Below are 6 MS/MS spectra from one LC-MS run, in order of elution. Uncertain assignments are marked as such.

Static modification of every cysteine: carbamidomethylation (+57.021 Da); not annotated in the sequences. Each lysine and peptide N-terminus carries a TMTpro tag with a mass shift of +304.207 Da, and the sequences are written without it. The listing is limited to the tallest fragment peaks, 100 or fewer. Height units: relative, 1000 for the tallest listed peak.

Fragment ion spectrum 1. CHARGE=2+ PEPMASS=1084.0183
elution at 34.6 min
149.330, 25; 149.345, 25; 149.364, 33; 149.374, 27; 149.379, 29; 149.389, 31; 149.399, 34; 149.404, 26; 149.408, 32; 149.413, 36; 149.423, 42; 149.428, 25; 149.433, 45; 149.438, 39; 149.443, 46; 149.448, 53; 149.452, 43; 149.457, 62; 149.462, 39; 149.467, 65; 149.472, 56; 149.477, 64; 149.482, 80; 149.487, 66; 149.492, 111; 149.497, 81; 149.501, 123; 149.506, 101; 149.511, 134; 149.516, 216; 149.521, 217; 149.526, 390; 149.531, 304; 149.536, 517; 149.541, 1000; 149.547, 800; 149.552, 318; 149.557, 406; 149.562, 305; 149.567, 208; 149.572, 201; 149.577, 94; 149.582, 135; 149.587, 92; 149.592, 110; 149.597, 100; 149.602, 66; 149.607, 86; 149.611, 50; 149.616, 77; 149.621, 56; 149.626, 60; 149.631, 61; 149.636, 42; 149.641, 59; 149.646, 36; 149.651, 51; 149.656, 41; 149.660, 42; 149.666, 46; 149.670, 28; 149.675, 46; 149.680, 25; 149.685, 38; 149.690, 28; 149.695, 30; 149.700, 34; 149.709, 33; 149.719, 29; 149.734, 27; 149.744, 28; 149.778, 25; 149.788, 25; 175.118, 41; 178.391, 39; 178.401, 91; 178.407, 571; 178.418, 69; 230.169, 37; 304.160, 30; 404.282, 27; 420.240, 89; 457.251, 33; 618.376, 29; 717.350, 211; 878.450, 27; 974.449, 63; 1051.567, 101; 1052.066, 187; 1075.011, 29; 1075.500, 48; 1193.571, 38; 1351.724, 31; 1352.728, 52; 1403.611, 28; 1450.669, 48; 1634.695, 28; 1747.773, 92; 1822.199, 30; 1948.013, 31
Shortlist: {"DLGSSNWEAADLGNEER": 0.65}
Identified fragments: 175.118 is y1, 304.160 is y2, 420.240 is b1, 717.350 is y6, 878.450 is b6, 974.449 is y9, 1075.011 is precursor-H2O++, 1075.500 is precursor-NH3++, 1193.571 is b8, 1403.611 is y12, 1450.669 is b11, 1634.695 is y15, 1747.773 is y16

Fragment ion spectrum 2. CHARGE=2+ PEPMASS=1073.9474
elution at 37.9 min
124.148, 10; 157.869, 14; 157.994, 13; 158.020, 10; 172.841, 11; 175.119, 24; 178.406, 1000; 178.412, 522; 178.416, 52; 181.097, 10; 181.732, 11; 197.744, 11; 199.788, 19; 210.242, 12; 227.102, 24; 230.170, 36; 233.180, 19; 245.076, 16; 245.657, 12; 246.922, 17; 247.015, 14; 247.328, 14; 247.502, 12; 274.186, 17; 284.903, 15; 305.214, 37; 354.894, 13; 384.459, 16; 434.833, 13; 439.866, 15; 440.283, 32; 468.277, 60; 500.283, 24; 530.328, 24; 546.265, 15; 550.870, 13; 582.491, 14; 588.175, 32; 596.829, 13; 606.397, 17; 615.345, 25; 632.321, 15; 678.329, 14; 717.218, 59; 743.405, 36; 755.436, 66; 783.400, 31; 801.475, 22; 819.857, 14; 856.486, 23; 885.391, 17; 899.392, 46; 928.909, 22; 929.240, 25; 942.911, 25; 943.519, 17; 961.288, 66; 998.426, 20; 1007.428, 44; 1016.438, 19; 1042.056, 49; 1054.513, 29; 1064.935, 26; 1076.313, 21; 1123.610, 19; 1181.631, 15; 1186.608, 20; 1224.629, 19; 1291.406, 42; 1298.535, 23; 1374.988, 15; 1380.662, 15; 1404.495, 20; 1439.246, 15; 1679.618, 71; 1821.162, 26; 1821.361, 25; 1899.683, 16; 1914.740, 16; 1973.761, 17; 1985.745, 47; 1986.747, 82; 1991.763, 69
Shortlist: {"YFQISQDEDESESED + a sodium ion in place of a proton (+21.982 Da) (site open)": 0.90}
Identified fragments: 245.076 is y2-H2O, 305.214 is cleaved tag, 440.283 is a1, 468.277 is b1, 588.175 is y5, 615.345 is b2, 717.218 is y6, 743.405 is b3, 856.486 is b4, 943.519 is b5, 961.288 is y8, 1064.935 is precursor-H2O++, 1076.313 is y9, 1186.608 is b7, 1291.406 is y11, 1404.495 is y12, 1679.618 is y14

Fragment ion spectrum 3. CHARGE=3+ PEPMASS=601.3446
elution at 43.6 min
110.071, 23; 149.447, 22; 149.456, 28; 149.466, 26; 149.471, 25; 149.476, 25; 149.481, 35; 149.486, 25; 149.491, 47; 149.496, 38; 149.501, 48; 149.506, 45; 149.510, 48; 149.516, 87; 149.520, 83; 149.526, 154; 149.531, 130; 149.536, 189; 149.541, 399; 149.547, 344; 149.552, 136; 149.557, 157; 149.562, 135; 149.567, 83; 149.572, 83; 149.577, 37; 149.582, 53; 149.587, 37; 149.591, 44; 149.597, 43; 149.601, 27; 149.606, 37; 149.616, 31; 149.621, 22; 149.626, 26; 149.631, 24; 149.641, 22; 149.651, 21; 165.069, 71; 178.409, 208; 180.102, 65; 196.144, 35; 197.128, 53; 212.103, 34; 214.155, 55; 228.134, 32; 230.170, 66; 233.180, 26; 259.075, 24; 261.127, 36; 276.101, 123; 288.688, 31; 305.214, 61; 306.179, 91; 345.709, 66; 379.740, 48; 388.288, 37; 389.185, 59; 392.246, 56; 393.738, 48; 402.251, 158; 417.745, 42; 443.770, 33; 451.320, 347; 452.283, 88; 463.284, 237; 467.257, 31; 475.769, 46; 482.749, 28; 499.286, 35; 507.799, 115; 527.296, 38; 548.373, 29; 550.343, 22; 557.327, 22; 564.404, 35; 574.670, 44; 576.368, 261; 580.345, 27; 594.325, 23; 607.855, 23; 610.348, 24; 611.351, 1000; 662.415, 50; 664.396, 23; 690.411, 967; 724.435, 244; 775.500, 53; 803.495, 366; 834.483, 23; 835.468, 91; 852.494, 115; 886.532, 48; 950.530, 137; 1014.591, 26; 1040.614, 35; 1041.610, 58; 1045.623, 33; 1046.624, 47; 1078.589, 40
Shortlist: {"SALNLM(ox)QICK": 0.99}
Modifications: oxidation on M6
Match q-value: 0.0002
Identified fragments: 228.134 is internal-LN, 261.127 is internal-LM(ox), 276.101 is internal-M(ox)Q, 305.214 is cleaved tag, 306.179 is y2++, 389.185 is internal-LM(ox)Q, 392.246 is b1, 451.320 is y1, 463.284 is b2, 548.373 is a3, 576.368 is b3, 594.325 is y2-NH3, 611.351 is y2, 662.415 is a4, 690.411 is b4, 724.435 is y3, 775.500 is a5, 803.495 is b5, 834.483 is y4-H2O, 835.468 is y4-NH3, 852.494 is y4, 886.532 is b6-CH4SO, 950.530 is b6, 1014.591 is b7-CH4SO, 1078.589 is b7

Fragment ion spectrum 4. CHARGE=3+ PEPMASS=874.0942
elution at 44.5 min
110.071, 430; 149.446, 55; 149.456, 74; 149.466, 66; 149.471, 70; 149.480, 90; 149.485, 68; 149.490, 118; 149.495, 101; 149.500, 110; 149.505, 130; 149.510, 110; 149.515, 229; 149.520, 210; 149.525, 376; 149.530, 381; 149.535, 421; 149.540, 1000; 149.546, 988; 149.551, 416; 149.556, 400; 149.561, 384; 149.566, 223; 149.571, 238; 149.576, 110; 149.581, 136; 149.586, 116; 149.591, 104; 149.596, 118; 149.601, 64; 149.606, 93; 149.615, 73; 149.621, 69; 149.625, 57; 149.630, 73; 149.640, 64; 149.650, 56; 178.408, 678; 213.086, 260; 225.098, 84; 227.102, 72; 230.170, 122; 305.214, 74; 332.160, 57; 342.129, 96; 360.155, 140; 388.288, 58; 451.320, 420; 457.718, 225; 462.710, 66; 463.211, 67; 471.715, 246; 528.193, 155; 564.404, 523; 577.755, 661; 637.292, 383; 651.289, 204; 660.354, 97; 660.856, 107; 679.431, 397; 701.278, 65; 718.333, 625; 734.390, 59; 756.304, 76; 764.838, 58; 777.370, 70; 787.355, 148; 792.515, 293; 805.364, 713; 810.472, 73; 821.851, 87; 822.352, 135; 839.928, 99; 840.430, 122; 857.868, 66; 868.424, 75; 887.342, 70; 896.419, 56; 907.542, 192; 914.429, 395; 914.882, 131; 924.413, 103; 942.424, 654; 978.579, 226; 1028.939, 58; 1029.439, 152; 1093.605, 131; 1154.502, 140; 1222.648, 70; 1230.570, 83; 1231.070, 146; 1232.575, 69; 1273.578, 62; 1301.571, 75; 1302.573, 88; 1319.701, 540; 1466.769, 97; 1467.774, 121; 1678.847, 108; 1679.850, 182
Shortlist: {"D(-h2o)GSGDSHPDFPEDADIDLK": 0.35, "DGSGD(-h2o)SHPDFPEDADIDLK": 0.35, "DGS(-h2o)GDSHPDFPEDADIDLK": 0.20}
Identified fragments (first sequence): 110.071 is Imm-H, 305.214 is cleaved tag, 342.129 is internal-PED, 360.155 is internal-PDF, 451.320 is y1, 462.710 is b7-H2O++, 463.211 is b7-H2O++ isotope, 471.715 is b7++, 528.193 is internal-PEDAD, 564.404 is y2, 577.755 is b9++, 651.289 is b10++, 660.354 is y9++, 660.856 is y9++ isotope, 679.431 is y3, 701.278 is internal-PDFPED, 718.333 is b5, 777.370 is a6, 787.355 is b6-H2O, 792.515 is y4, 805.364 is b6, 821.851 is b13++, 822.352 is b13++ isotope, 839.928 is y12++, 840.430 is y12++ isotope, 868.424 is precursor-NH3+++, 907.542 is y5, 914.429 is a7, 914.882 is b15++, 924.413 is b7-H2O, 942.424 is b7, 978.579 is y6, 1028.939 is b17++, 1093.605 is y7, 1154.502 is b9, 1222.648 is y8, 1273.578 is a10, 1301.571 is b10, 1302.573 is b10 isotope, 1319.701 is y9, 1466.769 is y10, 1467.774 is y10 isotope, 1678.847 is y12, 1679.850 is y12 isotope

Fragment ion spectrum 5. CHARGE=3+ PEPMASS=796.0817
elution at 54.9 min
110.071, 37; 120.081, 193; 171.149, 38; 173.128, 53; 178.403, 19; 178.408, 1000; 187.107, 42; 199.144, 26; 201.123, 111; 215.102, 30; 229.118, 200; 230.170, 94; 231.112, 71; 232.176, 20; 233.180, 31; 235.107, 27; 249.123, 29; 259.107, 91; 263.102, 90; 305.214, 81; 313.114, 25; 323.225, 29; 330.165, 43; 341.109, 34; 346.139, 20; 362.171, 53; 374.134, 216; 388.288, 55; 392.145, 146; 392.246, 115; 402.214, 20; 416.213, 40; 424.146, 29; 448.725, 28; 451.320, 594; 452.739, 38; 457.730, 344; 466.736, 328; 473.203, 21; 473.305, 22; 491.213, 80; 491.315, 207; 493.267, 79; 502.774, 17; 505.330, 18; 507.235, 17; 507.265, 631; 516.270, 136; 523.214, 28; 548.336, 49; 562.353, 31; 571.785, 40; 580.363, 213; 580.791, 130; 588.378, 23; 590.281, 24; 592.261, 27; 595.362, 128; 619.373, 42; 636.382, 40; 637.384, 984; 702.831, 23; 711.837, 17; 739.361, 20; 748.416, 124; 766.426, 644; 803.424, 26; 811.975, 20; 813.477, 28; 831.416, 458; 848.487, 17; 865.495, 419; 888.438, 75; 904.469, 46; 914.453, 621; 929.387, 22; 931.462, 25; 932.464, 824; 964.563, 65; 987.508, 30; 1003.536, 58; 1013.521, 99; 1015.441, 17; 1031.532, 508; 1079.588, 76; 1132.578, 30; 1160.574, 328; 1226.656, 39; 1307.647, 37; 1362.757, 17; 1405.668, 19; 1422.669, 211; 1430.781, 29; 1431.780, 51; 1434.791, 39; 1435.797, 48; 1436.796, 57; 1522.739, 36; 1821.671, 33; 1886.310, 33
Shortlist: {"SVGD(-h2o)GETVEFDVVEGEK": 0.60, "SVGDGE(-h2o)TVEFDVVEGEK": 0.30}
Identified fragments (first sequence): 120.081 is Imm-F, 171.149 is internal-VV-CO, 173.128 is internal-TV-CO, 187.107 is internal-DV-CO, 199.144 is internal-VV, 201.123 is internal-TV, 215.102 is internal-DV, 229.118 is internal-VE, 235.107 is internal-FD-CO, 263.102 is internal-FD, 305.214 is cleaved tag, 330.165 is internal-ETV, 341.109 is internal-GD(-h2o)GE, 362.171 is internal-FDV, 374.134 is internal-EFD-H2O, 392.145 is internal-EFD, 392.246 is b1, 451.320 is y1, 473.305 is b2-H2O, 491.213 is internal-VEFD, 491.315 is b2, 548.336 is b3, 562.353 is y2-H2O, 580.363 is y2, 619.373 is y3-H2O, 637.384 is y3, 748.416 is y4-H2O, 766.426 is y4, 803.424 is a6, 831.416 is b6, 865.495 is y5, 904.469 is a7, 914.453 is b7-H2O, 932.464 is b7, 964.563 is y6, 1003.536 is a8, 1013.521 is b8-H2O, 1031.532 is b8, 1079.588 is y7, 1132.578 is a9, 1160.574 is b9, 1226.656 is y8, 1307.647 is b10, 1422.669 is b11

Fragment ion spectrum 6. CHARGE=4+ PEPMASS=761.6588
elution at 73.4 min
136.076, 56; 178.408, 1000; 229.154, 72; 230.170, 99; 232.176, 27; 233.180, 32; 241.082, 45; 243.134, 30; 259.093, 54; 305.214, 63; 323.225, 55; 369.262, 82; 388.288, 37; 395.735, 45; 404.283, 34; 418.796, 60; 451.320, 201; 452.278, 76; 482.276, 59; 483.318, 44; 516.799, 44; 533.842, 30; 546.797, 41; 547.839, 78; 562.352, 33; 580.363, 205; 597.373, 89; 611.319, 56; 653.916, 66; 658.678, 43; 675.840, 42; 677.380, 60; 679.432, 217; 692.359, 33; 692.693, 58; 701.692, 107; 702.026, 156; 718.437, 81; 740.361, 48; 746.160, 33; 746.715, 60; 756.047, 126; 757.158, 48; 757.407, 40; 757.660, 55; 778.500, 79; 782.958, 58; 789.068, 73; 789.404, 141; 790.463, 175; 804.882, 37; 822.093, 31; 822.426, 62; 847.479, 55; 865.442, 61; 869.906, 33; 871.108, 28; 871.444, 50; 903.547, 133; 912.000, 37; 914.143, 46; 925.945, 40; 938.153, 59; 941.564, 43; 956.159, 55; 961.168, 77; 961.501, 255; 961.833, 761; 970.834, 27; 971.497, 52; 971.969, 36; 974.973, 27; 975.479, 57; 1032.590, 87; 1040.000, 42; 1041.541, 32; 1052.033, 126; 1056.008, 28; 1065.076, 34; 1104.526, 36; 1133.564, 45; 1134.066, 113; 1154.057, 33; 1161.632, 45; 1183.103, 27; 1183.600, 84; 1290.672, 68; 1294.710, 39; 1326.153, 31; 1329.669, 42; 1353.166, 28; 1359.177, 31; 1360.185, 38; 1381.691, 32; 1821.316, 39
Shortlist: {"KVEEVLEEEEEEYVVEK plus a sodium ion in place of a proton (+21.982 Da), site not determined": 0.90}
Identified fragments: 136.076 is Imm-Y, 305.214 is cleaved tag, 369.262 is b1++, 418.796 is b2++, 451.320 is y1, 483.318 is b3++, 546.797 is y6++, 547.839 is b4++, 562.352 is y2-H2O, 580.363 is y2, 597.373 is b5++, 611.319 is y7++, 653.916 is b6++, 675.840 is y8++, 679.432 is y3, 718.437 is b7++, 740.361 is y9++, 757.158 is precursor-H2O++++, 757.407 is precursor-NH3++++, 757.660 is precursor-NH3++++ isotope, 778.500 is y4, 782.958 is b8++, 804.882 is y10++, 847.479 is b9++, 912.000 is b10++, 925.945 is y12++, 941.564 is y5, 975.479 is y13++, 1040.000 is y14++, 1052.033 is b12++, 1104.526 is y15++, 1133.564 is b13++, 1134.066 is b13++ isotope, 1154.057 is y16++, 1183.103 is b14++

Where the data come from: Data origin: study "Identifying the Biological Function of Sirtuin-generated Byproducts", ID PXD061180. Sample species: Homo sapiens. Experimental condition: strain: HCT116; material: cell lysate; extract: soluble fraction after 48-58 °C heat gradient; multiplexed treatments: water control, O-acetyl-ADP-ribose, ADP-ribose, nicotinamide, NAD, AMP (1 mM each). Cleavage enzyme: trypsin. Recorded with HCD fragmentation (instrument: Orbitrap Fusion Lumos).